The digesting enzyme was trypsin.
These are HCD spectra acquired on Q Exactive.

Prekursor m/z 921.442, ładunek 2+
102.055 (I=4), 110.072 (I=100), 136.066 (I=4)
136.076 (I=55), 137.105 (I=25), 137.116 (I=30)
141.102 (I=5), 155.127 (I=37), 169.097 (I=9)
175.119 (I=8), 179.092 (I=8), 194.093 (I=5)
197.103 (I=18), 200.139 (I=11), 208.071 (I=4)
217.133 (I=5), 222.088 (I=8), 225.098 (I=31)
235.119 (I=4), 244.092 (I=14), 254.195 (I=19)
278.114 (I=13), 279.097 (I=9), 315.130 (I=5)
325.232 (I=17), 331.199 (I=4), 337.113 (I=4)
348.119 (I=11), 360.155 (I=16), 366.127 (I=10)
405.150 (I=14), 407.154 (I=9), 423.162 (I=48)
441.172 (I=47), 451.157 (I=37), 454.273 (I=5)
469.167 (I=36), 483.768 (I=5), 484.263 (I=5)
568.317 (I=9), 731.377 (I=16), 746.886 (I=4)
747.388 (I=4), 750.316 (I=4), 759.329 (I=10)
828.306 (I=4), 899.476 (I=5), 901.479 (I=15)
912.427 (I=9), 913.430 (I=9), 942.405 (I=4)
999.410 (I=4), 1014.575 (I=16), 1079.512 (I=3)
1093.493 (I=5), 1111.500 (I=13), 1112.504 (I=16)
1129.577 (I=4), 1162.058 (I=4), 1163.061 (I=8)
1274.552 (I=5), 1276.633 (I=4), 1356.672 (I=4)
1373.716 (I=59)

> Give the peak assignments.
102.055 a(1), 110.072 immonium H, 136.076 immonium Y, 137.116 y(1)-H2O, 155.127 y(1), 197.103 internal-SH-CO, 225.098 internal-SH, 235.119 internal-HP, 244.092 internal-NE, 254.195 y(2), 278.114 internal-YN, 315.130 internal-NEA, 325.232 y(3), 360.155 internal-PFD, 407.154 internal-YNE, 441.172 a(4), 451.157 b(4)-H2O, 454.273 y(4), 469.167 b(4), 568.317 y(5), 731.377 y(6), 746.886 y(13)-H2O^2+, 747.388 y(13)-H2O^2+ iso1, 750.316 b(13)-H2O^2+, 759.329 b(13)^2+, 828.306 b(7), 901.479 y(8), 912.427 precursor-H2O^2+, 1014.575 y(9), 1093.493 b(10)-H2O, 1111.500 b(10), 1112.504 b(10) iso1, 1274.552 b(11), 1373.716 y(12)

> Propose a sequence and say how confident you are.
- EDSHPFDLGLYNEAVK(+8)	0.99

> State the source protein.
Replication protein A 14 kDa subunit (RPA3, P35244), residues 89 to 104.